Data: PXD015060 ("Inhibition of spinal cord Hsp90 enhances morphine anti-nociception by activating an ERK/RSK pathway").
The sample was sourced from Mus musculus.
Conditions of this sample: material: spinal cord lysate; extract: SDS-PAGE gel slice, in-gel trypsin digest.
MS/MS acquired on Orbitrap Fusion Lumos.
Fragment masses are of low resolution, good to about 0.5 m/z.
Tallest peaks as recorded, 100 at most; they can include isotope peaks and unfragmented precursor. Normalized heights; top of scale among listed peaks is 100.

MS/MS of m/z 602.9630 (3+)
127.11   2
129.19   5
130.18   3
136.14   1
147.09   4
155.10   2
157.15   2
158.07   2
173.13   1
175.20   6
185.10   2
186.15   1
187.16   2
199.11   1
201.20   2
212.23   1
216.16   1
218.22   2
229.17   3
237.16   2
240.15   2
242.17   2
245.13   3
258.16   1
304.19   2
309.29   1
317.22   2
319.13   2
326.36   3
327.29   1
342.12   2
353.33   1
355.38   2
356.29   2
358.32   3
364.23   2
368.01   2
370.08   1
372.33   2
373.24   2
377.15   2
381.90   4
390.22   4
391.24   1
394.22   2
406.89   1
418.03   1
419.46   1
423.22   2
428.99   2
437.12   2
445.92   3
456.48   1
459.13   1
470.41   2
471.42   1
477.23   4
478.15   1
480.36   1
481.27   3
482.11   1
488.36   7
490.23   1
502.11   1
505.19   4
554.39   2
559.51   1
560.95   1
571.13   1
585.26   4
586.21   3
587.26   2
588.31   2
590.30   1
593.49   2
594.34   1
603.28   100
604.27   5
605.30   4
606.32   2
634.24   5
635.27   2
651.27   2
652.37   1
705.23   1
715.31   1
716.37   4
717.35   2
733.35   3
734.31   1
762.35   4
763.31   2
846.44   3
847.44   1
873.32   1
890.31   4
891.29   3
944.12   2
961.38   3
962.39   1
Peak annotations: 147.09 [y1+ +K], 218.22 [y2+ +A], 319.13 [y3+ +T], 390.22 [y4+ +A], 477.23 [y5+ +S], 605.30 [y6+ +Q], 733.35 [y7+ +Q], 846.44 [y8+ +L], 240.15 [b2+ +(-17.03)-QQ], 377.15 [b3+ +H], 505.19 [b4+ +Q], 634.24 [b5+ +E], 762.35 [b6+ +Q], 381.90 [b6++], 890.31 [b7+ +Q], 445.92 [b7++], 961.38 [b8+ +A], 481.27 [b8++], 715.31 [y7-H2O+], 873.32 [b7-NH3+], 478.15 [y5+ iso1], 606.32 [y6+ iso1], 635.27 [b5+ iso1], 734.31 [y7+ iso1], 763.31 [b6+ iso1], 847.44 [y8+ iso1], 891.29 [b7+ iso1], 962.39 [b8+ iso1]
Interpretation: (-17.03)-QQHQEQQALQQSATAK - 0.99
Monoisotopic mass: 1805.8656 Da
Backbone bonds with an ion: 14 of 15
Protein: Early endosome antigen 1 (Eea1, Q8BL66)
Position in protein: 488-503
Neutral mass: 1805.867 Da
Order not fixed by the main ion series: Q1-Q2